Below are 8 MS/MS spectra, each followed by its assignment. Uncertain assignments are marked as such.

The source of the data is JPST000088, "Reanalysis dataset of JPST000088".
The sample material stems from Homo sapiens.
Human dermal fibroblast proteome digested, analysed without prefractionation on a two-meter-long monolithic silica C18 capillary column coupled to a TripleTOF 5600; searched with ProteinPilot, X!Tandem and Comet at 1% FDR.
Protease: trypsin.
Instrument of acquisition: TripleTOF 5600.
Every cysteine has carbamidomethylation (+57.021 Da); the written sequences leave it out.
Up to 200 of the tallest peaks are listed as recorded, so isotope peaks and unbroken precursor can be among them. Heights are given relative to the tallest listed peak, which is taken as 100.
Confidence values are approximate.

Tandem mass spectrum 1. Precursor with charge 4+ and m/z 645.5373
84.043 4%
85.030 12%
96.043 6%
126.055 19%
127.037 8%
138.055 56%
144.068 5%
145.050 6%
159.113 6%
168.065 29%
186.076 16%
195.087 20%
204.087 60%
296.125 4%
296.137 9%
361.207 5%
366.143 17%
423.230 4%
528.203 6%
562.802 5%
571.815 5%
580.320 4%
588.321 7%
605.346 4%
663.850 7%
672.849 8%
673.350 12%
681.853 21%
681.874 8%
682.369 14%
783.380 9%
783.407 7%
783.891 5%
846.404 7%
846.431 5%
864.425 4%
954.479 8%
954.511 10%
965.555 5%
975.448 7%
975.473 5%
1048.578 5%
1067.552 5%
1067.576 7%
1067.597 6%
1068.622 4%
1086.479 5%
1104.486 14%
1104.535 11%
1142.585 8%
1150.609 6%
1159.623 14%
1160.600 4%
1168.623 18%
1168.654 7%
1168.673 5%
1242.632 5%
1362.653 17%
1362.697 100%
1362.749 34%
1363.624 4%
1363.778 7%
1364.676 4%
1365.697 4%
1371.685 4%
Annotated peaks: -
Top candidate: no reliable match

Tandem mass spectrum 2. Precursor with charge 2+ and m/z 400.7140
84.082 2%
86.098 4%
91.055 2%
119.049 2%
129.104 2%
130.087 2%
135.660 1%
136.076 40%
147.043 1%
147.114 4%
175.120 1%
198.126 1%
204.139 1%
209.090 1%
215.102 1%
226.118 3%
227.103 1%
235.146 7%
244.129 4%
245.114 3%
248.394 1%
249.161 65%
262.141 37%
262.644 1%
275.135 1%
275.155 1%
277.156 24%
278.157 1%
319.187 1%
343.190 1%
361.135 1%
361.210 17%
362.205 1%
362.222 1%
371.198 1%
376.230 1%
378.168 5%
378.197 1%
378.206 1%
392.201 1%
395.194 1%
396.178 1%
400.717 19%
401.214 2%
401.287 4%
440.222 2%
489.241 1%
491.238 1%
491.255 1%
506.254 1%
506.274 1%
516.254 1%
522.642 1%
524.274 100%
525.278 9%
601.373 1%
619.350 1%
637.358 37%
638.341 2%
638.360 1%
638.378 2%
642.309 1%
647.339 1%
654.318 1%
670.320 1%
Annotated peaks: -
Top candidate: no reliable match

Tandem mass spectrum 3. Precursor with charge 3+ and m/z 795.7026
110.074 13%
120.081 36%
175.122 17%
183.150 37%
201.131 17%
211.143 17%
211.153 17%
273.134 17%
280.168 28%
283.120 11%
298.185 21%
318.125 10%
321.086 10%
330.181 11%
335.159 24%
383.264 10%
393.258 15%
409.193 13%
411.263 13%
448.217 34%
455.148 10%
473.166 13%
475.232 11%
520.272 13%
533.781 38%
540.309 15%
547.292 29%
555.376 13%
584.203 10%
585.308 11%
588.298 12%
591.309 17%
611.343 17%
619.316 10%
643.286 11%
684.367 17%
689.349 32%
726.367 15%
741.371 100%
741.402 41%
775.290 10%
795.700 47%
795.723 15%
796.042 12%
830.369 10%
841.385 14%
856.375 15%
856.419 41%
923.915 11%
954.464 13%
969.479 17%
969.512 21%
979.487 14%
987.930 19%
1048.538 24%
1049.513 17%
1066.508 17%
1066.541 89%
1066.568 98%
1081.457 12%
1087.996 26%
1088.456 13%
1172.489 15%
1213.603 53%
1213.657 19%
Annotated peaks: -
Top candidate: none found

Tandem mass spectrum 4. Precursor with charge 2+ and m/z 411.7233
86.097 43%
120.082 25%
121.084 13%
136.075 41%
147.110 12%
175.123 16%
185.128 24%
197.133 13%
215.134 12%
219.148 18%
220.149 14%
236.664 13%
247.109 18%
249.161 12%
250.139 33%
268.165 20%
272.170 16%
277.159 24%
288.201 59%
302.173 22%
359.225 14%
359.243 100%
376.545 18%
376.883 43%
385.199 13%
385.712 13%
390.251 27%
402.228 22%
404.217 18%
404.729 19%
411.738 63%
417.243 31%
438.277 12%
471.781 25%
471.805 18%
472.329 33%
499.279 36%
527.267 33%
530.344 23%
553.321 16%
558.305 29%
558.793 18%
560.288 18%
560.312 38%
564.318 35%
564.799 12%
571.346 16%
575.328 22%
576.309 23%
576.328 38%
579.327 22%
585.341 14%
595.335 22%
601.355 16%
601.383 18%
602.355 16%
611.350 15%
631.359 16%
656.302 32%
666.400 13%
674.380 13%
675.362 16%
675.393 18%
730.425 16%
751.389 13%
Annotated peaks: -
Top candidate: not identified

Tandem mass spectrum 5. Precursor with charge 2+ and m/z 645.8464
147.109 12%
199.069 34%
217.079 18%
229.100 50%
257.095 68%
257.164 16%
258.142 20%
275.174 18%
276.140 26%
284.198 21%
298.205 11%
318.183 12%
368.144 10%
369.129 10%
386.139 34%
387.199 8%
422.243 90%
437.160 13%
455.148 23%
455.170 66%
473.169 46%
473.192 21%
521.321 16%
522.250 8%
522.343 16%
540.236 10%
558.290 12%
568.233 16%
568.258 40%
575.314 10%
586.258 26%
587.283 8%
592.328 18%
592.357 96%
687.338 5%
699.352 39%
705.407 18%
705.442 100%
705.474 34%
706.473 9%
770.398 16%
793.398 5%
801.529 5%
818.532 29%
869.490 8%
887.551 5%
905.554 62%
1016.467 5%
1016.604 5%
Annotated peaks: -
Top candidate: unassigned

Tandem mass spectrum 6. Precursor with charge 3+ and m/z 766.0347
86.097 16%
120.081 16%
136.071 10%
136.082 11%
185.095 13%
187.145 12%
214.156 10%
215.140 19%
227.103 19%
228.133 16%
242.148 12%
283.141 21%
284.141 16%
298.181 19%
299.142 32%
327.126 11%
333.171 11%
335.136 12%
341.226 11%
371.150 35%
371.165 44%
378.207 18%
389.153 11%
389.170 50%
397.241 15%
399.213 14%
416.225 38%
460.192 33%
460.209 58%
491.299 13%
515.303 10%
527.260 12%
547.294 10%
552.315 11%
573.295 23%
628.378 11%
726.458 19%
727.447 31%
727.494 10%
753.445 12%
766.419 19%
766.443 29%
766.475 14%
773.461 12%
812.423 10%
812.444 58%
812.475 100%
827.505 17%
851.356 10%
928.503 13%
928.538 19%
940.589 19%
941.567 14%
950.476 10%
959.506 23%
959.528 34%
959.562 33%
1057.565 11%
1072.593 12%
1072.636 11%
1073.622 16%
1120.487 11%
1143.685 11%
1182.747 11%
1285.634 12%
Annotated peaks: -
Top candidate: none found

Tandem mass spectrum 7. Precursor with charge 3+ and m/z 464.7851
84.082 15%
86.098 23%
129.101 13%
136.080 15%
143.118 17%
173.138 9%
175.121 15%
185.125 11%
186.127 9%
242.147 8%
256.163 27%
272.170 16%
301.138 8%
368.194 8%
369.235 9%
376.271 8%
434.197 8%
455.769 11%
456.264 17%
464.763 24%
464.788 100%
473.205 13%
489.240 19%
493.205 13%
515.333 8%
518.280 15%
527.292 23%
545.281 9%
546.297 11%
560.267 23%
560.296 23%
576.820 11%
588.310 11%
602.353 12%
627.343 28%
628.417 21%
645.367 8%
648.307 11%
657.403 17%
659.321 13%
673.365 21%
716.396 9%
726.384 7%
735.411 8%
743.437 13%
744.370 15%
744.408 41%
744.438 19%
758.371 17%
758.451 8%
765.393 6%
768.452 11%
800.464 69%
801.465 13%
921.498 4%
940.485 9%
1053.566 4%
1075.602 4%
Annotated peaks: -
Top candidate: not identified

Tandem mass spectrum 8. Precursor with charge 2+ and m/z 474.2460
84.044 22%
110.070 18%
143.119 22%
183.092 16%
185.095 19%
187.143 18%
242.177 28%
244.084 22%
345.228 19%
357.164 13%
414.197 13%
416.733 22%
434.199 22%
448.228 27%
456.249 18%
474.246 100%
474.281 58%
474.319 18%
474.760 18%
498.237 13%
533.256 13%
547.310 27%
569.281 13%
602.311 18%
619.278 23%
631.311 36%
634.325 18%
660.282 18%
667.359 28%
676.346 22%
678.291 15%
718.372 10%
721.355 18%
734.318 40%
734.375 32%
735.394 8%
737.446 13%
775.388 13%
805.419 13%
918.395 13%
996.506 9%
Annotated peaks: -
Top candidate: no peptide assigned